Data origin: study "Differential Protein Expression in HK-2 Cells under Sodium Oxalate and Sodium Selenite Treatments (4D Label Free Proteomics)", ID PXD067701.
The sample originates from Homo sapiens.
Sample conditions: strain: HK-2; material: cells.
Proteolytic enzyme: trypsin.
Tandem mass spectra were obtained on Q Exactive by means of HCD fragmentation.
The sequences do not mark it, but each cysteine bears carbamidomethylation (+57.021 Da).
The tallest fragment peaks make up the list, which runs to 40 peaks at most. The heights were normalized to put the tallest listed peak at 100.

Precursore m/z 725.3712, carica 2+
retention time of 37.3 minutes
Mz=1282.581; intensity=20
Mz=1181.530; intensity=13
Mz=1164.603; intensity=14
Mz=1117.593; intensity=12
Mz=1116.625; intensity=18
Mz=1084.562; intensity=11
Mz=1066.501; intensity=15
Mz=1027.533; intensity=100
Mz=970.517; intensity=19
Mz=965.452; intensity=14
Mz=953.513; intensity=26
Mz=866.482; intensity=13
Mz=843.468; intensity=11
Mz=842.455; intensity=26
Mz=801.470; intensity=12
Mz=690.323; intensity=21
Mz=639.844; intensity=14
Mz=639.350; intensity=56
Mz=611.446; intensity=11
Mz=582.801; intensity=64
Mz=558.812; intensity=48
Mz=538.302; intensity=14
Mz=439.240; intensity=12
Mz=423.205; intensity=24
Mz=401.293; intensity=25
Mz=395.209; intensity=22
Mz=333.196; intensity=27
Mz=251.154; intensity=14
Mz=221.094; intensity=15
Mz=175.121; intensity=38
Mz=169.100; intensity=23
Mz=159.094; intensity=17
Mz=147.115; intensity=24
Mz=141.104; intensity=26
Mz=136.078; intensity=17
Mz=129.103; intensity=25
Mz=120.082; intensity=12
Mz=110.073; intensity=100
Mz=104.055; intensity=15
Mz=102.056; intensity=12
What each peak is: immonium H (110.073) | immonium Y (136.078) | y1 (175.121) | IH internal (251.154) | a4 (395.209) | y3 (401.293) | b4 (423.205) | y9(2+) (582.801) | y10(2+) (639.350) | y6 (842.455) | y7 (970.517) | y8 (1027.533) | y9 (1164.603)
Top hit: GDIHGQYYDLLR, 99%
Modifications: none | Formula: C65H96N18O20 | Calculated monoisotopic mass: 1448.7048 Da | Precursor mass error: +15.9 ppm | Backbone bonds with an ion: 7 of 11 | Precursor neutral mass: 1448.728 Da | Cleavage: one end was not made by the enzyme